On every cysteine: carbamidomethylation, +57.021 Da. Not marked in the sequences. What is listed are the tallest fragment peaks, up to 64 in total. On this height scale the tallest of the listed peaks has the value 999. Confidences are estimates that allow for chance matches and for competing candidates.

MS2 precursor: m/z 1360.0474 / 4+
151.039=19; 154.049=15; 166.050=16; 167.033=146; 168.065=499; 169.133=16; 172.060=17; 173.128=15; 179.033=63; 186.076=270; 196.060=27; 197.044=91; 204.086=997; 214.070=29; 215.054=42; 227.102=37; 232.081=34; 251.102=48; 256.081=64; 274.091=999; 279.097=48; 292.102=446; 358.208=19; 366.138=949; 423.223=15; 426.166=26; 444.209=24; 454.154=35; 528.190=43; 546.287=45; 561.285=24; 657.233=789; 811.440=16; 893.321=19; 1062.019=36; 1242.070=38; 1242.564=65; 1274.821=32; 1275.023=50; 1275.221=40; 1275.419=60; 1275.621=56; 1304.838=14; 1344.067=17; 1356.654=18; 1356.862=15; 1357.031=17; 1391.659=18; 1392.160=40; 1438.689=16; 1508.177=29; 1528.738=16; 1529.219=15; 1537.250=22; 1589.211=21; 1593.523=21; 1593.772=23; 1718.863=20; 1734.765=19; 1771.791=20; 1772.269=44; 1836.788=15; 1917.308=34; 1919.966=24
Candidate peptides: no peptide assigned
Neutral mass: 5436.160 Da

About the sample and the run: The sample: material: plasma. The peptides come from proteins digested with trypsin. Fragmentation mode: HCD.